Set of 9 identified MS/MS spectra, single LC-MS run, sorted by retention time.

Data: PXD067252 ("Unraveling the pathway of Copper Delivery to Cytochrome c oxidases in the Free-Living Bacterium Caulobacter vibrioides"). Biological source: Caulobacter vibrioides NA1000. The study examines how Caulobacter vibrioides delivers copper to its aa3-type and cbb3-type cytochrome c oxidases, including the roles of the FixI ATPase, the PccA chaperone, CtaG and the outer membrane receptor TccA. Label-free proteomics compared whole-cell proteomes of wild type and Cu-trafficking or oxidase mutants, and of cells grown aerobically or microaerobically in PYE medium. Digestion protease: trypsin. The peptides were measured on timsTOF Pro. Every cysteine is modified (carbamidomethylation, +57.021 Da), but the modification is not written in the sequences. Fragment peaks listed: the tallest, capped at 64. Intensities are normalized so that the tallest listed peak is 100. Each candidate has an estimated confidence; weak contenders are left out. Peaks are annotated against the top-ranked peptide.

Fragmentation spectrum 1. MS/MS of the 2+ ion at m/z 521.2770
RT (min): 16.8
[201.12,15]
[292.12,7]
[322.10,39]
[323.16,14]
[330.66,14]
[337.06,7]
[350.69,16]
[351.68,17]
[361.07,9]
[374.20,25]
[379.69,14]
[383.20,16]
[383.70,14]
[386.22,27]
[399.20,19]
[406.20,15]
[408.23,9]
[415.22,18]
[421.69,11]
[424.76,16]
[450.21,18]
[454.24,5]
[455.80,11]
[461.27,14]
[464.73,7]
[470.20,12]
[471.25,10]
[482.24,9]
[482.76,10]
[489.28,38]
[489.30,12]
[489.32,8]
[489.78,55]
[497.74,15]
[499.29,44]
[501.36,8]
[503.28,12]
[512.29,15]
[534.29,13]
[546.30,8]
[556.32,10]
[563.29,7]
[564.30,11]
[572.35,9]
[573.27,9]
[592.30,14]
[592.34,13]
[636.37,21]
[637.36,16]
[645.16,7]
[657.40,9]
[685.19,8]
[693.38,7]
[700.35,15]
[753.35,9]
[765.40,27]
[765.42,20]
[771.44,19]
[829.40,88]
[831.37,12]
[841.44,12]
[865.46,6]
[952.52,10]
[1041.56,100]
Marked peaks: 450.21 (y3), 563.29 (y4), 700.35 (y5), 350.69 (y5++), 829.40 (y6), 592.34 (b5), 499.29 (y4-CH4SO), 765.40 (y6-CH4SO), 406.20 (y6-H2O++), 489.28 (precursor-CH4SO++)
Call: LVEHLQM[Oxidation]R (prob. 0.98)
PTMs: oxidation on M7; Calculated mass: 1040.5437 Da; Precursor mass error: -4.1 ppm; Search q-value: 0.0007; Residues whose order the peaks leave open: L1-V2, Q6-R8

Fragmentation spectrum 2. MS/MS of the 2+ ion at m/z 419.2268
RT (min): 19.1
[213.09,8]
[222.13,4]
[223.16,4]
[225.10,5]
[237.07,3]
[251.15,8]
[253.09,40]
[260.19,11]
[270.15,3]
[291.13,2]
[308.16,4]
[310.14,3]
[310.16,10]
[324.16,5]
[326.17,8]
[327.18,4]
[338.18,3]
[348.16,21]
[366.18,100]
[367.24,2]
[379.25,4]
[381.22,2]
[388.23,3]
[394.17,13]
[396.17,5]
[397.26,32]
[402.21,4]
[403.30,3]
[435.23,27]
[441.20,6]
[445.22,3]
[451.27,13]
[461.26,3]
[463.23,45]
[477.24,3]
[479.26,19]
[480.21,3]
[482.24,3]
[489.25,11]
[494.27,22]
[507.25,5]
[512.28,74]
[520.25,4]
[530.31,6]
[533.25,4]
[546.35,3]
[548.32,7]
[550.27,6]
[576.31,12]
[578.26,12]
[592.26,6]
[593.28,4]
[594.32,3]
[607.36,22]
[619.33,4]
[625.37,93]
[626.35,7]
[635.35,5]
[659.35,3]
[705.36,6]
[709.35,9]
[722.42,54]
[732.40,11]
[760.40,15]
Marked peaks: 260.19 (y2), 397.26 (y3), 512.28 (y4), 625.37 (y5), 722.42 (y6), 213.09 (b2), 326.17 (b3), 441.20 (b4), 578.26 (b5), 379.25 (y3-H2O), 494.27 (y4-H2O), 607.36 (y5-H2O), 308.16 (b3-H2O), 225.10 (int DH-CO), 251.15 (int HI), 253.09 (int DH), 366.18 (int IDH), 463.23 (int PIDH), 576.31 (int PIDHI)
Call: DPIDHIK (prob. 0.99)
PTMs: none; Calculated mass: 836.4392 Da; Precursor mass error: -0.2 ppm; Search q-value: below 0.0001; Residues whose order the peaks leave open: I6-K7

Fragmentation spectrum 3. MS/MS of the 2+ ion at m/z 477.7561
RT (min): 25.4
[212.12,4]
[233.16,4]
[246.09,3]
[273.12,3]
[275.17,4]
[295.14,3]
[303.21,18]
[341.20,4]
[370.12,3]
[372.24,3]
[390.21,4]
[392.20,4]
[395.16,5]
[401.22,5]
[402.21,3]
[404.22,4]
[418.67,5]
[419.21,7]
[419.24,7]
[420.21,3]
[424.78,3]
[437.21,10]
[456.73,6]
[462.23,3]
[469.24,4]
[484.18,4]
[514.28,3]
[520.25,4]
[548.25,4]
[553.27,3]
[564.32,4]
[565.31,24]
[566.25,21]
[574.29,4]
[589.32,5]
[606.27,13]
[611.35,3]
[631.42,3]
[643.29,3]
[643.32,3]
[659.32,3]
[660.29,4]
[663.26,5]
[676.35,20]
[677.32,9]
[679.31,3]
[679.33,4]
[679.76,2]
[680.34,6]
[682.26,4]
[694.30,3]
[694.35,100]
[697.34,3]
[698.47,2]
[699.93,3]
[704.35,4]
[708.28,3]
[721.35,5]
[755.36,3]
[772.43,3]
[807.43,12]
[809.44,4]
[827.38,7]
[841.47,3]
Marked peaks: 275.17 (y2), 404.22 (y3), 679.33 (y5), 807.43 (y6), 680.34 (b5), 469.24 (precursor-NH3++)
Call: FKFQEQK (prob. 0.90)
PTMs: none; Calculated mass: 953.4971 Da; Precursor mass error: +0.6 ppm; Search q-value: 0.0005; Residues whose order the peaks leave open: F3-Q4, Q6-K7

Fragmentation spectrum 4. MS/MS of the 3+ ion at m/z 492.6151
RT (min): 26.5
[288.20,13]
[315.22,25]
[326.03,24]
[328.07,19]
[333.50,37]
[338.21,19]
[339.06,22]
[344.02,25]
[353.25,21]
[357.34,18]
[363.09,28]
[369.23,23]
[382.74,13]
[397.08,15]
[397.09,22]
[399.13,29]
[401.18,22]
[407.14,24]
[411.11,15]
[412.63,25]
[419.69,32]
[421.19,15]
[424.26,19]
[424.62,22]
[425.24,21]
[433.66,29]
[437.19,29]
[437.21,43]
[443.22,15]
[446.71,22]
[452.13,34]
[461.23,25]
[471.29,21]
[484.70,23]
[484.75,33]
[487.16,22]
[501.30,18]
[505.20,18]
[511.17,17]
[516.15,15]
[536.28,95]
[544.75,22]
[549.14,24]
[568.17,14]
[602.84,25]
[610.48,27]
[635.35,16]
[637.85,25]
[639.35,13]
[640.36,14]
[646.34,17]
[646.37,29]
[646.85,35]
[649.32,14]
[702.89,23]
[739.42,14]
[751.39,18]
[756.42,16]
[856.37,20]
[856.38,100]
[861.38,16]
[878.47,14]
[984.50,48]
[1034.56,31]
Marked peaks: 437.21 (y3), 536.28 (y4), 635.35 (y5), 878.47 (y7), 1034.56 (y9), 702.89 (y12++), 424.26 (b4-H2O), 425.24 (b4-NH3)
Call: AIEKGVKDVVFDR (prob. 0.98)
PTMs: none; Calculated mass: 1474.8144 Da; Precursor mass error: +6.2 ppm; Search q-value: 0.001; Residues whose order the peaks leave open: I2-K4, G5-V6, K7-D8, F11-R13

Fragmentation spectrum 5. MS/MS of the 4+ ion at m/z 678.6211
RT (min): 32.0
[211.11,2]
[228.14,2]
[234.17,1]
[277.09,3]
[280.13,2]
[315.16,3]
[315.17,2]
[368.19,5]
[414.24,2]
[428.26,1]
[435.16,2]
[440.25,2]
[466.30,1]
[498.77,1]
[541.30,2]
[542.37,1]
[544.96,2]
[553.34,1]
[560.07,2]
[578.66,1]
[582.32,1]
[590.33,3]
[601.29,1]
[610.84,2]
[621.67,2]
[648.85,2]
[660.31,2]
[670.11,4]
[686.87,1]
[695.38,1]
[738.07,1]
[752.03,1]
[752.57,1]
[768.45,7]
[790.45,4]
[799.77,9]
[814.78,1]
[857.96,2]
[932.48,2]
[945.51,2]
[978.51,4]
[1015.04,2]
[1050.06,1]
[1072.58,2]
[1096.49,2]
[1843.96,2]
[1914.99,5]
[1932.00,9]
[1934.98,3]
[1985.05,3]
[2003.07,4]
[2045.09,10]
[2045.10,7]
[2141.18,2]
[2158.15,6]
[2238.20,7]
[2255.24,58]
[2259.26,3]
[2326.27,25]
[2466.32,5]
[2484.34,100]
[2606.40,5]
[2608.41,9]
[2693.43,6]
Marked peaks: 768.45 (y7), 1932.00 (y18), 2045.09 (y19), 2158.15 (y20), 2255.24 (y21), 2326.27 (y22), 799.77 (y23+++), 2484.34 (y24), 228.14 (b2), 315.17 (b3), 2466.32 (b24), 440.25 (y8-H2O++), 857.96 (y16-NH3++), 1843.96 (y17-NH3), 1914.99 (y18-NH3), 2141.18 (y20-NH3), 2238.20 (y21-NH3), 211.11 (b2-NH3), 368.19 (b4-H2O)
Call: NISAAPLIAETSRPAPQPEPARPTAR (prob. 0.90)
PTMs: none; Calculated mass: 2710.4515 Da; Precursor mass error: +1.4 ppm; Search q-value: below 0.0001; Residues whose order the peaks leave open: N1-I2, A9-E19, P20-T24, A25-R26
Probable second peptide in the scan: M[Oxidation]ETGMSLLNSTR (2+), giving 277.09 (b2), 435.16 (b4), 590.33 (y5), 790.45 (y7), 978.51 (y9)

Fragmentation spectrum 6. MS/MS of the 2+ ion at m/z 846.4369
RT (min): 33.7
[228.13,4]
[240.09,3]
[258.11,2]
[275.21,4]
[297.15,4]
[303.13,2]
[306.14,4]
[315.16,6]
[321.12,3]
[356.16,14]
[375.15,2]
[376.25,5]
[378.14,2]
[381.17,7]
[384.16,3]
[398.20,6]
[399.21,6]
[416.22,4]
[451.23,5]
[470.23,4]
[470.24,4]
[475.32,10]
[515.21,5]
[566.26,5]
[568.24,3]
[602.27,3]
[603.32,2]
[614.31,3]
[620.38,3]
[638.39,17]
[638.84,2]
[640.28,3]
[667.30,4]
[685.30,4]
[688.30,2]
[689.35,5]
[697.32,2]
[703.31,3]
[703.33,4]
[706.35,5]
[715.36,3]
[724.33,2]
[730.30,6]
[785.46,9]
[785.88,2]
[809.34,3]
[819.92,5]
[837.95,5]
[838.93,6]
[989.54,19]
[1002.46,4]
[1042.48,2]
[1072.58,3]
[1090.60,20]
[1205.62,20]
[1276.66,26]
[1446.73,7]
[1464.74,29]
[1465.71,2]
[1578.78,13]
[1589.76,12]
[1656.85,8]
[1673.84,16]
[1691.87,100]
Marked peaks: 275.21 (y2), 376.25 (y3), 475.32 (y4), 638.39 (y5), 785.46 (y6), 989.54 (y8), 1090.60 (y9), 1205.62 (y10), 603.32 (y10++), 1276.66 (y11), 638.84 (y11++), 689.35 (y12++), 1464.74 (y13), 1578.78 (y14), 228.13 (b2), 315.16 (b3), 416.22 (b4), 602.27 (b6), 703.33 (b7), 620.38 (y5-H2O), 1072.58 (y9-H2O), 1446.73 (y13-H2O), 297.15 (b3-H2O), 398.20 (b4-H2O), 470.23 (b5-NH3), 685.30 (b7-H2O), 1691.87 (precursor), 303.13 (int NST), 375.15 (int STAD)
Call: LNSTADTGFFYVTKK (prob. 0.99)
PTMs: none; Calculated mass: 1690.8566 Da; Precursor mass error: +1.5 ppm; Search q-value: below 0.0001; Residues whose order the peaks leave open: G8-F9

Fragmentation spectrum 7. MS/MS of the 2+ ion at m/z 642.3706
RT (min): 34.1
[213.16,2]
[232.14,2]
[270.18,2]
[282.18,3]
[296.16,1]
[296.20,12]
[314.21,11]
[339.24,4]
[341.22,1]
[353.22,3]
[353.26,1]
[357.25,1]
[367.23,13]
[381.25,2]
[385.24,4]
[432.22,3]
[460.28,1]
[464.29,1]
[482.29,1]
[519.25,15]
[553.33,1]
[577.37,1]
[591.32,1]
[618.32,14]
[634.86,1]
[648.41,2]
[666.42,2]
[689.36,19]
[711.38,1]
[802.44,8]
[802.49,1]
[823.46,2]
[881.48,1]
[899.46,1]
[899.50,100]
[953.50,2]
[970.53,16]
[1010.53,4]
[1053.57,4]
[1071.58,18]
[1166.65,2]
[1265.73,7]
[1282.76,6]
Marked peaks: 232.14 (y2), 432.22 (y4), 519.25 (y5), 618.32 (y6), 689.36 (y7), 802.44 (y8), 899.50 (y9), 970.53 (y10), 1071.58 (y11), 213.16 (b2), 314.21 (b3), 385.24 (b4), 482.29 (b5), 666.42 (b7), 881.48 (y9-H2O), 953.50 (y10-NH3), 1053.57 (y11-H2O), 1166.65 (y12-H2O), 296.20 (b3-H2O), 367.23 (b4-H2O), 464.29 (b5-H2O), 577.37 (b6-H2O), 648.41 (b7-H2O), 357.25 (a4), 353.22 (int APLA), 381.25 (int PLAV)
Call: VLTAPLAVSAEGR (prob. 0.99)
PTMs: none; Calculated mass: 1282.7245 Da; Precursor mass error: +1.7 ppm; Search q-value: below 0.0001; Residues whose order the peaks leave open: V1-L2, A10-E11, G12-R13

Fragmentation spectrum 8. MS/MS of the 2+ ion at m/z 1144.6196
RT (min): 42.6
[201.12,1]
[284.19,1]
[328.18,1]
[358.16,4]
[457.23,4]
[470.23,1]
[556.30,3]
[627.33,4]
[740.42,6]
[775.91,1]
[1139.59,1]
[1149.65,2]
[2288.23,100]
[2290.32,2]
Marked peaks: 1149.65 (y10), 358.16 (b3), 457.23 (b4), 556.30 (b5), 627.33 (b6), 740.42 (b7), 1139.59 (b11), 201.12 (a2), 2288.23 (precursor)
Call: DIEVVAINDLGPVETNAHLLR (prob. 0.90)
PTMs: none; Calculated mass: 2287.2172 Da; Precursor mass error: +3.2 ppm; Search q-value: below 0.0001; Residues whose order the peaks leave open: D1-E3, N8-G11, P12-R21

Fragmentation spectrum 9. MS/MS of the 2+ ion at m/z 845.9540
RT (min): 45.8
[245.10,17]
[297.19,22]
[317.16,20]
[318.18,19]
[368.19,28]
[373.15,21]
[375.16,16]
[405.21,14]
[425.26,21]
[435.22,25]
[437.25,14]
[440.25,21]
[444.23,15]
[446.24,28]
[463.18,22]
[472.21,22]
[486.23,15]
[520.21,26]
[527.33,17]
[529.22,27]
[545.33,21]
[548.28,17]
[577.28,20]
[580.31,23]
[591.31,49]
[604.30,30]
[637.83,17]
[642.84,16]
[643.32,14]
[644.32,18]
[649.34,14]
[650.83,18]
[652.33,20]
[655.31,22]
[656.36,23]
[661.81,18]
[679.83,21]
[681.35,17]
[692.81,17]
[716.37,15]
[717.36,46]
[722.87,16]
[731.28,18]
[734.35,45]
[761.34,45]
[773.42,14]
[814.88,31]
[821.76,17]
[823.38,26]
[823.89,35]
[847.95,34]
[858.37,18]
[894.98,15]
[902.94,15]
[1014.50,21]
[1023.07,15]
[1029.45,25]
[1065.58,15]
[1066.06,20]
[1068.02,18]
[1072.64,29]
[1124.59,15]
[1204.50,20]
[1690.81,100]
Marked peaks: 591.31 (y5), 1072.64 (y10), 463.18 (b4), 520.21 (b5), 761.34 (b8)
Call: FEDAGVAALIITDISR (prob. 0.90)
PTMs: none; Calculated mass: 1689.8938 Da; Precursor mass error: -0.2 ppm; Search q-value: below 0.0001; Residues whose order the peaks leave open: F1-A4, T12-R16